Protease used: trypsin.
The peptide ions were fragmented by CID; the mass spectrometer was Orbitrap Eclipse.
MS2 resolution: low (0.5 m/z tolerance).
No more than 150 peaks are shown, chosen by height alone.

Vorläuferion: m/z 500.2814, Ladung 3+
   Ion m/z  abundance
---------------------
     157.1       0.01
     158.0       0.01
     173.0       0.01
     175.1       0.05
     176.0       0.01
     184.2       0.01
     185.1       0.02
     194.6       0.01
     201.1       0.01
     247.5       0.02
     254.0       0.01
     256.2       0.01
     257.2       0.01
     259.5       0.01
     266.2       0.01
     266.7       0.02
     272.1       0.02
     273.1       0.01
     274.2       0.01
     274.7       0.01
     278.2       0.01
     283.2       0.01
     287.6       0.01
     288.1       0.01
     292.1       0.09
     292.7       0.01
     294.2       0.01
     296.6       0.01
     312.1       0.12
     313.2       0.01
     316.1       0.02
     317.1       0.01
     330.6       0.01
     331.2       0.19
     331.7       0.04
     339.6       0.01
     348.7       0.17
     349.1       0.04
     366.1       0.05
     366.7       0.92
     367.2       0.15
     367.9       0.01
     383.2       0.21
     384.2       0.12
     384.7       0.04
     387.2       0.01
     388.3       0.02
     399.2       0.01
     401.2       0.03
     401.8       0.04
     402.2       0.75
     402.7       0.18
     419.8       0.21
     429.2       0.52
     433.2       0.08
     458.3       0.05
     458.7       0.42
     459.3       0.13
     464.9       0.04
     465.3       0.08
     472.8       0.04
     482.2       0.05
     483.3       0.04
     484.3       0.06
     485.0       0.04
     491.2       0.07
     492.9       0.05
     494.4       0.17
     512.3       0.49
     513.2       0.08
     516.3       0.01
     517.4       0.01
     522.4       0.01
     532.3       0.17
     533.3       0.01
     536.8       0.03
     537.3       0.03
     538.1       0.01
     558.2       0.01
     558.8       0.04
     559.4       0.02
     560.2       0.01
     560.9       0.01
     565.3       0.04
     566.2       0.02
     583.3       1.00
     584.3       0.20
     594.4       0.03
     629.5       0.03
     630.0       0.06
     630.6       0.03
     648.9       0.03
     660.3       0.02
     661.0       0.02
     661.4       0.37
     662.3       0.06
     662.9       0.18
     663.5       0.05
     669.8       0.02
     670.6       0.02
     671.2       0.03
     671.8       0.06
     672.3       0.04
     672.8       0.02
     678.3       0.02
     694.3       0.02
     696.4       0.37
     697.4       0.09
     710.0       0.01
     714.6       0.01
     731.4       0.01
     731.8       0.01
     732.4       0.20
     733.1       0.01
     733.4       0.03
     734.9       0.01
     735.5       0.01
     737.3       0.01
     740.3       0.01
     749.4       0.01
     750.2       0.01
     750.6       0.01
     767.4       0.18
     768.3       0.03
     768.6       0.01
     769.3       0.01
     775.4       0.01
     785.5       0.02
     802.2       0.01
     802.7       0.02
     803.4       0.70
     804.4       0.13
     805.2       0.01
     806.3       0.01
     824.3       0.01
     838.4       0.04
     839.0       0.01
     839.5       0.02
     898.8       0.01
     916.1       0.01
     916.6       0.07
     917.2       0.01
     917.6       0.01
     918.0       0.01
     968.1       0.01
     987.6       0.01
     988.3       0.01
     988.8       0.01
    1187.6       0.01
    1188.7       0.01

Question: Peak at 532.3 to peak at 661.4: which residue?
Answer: The peaks are 129.1 apart, matching glutamate (E) with residue mass 129.0.

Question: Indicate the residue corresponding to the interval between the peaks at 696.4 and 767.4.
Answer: gap=71.0; residue=alanine (A); residue mass=71.0

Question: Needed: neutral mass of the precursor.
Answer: Mass (neutral) 1497.822 Da, computed as (m/z − 1.00728) × 3.

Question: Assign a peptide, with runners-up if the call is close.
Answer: [+304.2071]-GAVEAAIAEAHR (confidence 0.99)

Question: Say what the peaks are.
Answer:
y1	175.1
y5^2	292.1
y2	312.1
b4^2	331.2
y6^2	348.7
b5^2	366.7
y3	383.2
b6^2	402.2
y8^2	419.8
b2	433.2
b7^2	458.7
y9^2	484.3
y4	512.3
y4+i	513.2
b3	532.3
b3+i	533.3
b9^2	558.8
y5-H2O	565.3
y5	583.3
y5+i	584.3
b10^2	594.4
b4	661.4
b4+i	662.3
b11^2	662.9
y6	696.4
y6+i	697.4
b5	732.4
y7	767.4
y7+i	768.3
b6	803.4
b6+i	804.4
y8	838.4
b7	916.6